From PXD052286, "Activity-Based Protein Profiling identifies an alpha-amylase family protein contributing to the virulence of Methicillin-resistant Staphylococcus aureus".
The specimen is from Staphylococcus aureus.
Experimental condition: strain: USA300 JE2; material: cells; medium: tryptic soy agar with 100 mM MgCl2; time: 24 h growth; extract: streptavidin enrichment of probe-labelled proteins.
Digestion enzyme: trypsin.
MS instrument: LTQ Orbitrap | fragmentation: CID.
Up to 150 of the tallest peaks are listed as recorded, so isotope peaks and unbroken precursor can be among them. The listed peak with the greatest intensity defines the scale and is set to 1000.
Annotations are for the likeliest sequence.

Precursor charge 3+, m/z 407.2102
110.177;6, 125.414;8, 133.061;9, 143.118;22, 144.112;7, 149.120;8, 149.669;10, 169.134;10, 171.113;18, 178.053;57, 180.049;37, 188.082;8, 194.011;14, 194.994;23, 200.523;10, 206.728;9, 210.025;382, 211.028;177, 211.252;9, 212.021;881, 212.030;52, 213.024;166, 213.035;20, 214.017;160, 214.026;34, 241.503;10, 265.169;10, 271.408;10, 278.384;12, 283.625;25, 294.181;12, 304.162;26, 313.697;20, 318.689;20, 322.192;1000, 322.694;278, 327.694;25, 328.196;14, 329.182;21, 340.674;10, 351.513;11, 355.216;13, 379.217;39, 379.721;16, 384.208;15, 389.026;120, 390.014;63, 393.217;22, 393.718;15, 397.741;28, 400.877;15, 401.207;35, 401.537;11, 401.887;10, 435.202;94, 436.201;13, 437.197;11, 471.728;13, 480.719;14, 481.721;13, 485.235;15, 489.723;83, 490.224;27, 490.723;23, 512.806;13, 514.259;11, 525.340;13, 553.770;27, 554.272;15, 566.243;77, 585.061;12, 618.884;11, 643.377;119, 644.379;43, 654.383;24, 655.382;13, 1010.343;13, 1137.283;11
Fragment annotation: y2 +ER at 304.162; y3 +M at 435.202; y4 +M at 566.243; y4++ at 283.625; y8++ at 489.723; y9++ +K at 553.770; b5 at 525.340; b6 +E at 654.383; b6++ at 327.694; b7++ +M at 393.217; y8-H2O++ at 480.719; b6-H2O++ at 318.689; b7-H2O++ at 384.208; precursor-H2O+++ at 401.207; b6++ M+1 at 328.196; b7++ M+1 at 393.718; y3 M+1 at 436.201; y8++ M+1 at 490.224; y8++ M+2 at 490.723; y9++ M+1 at 554.272; b6 M+1 at 655.382
Sequence: IKPVSEMMER
Chance of being right: 0.90
Mods: none | Chemical formula: C51H90N14O16S2 | Matched intensity: 13% | Bonds covered: 6 of 9 | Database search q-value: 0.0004 | Order taken from the database: P3-S5, E9-R10